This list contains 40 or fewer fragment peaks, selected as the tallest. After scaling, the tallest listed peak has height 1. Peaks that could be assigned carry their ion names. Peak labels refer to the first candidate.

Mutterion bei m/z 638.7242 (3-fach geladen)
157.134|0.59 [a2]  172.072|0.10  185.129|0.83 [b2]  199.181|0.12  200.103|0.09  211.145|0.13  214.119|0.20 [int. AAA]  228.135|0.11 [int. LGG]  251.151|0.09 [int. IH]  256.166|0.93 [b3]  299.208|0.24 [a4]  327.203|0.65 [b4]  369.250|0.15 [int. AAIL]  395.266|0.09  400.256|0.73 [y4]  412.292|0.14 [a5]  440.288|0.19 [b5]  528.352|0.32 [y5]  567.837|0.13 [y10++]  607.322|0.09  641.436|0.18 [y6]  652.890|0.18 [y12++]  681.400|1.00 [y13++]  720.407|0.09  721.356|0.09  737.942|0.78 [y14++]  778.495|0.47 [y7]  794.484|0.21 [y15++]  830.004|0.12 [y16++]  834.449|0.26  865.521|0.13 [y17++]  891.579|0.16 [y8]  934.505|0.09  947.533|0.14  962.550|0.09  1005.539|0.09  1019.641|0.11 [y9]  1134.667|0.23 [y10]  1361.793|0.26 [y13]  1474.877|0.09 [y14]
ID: LAAAILGGIDQIHIKPGVK - confident, 99%
Chemical formula: C88H152N24O23
Calculated monoisotopic mass: 1913.1462 Da
Intensity explained: 86%
Backbone bonds with an ion: 13 of 18
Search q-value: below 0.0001
Protein match: rRNA 2'-O-methyltransferase fibrillarin (fbl, Q7ZTZ4)
Location: 140-158

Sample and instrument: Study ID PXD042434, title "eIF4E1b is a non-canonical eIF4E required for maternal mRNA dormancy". Sample: Danio rerio. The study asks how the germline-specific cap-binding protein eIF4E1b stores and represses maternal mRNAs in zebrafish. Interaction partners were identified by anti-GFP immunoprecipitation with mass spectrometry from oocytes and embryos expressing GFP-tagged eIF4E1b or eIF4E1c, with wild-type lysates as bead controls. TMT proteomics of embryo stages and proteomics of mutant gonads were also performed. Digestion protease: trypsin. Ions fragmented via HCD.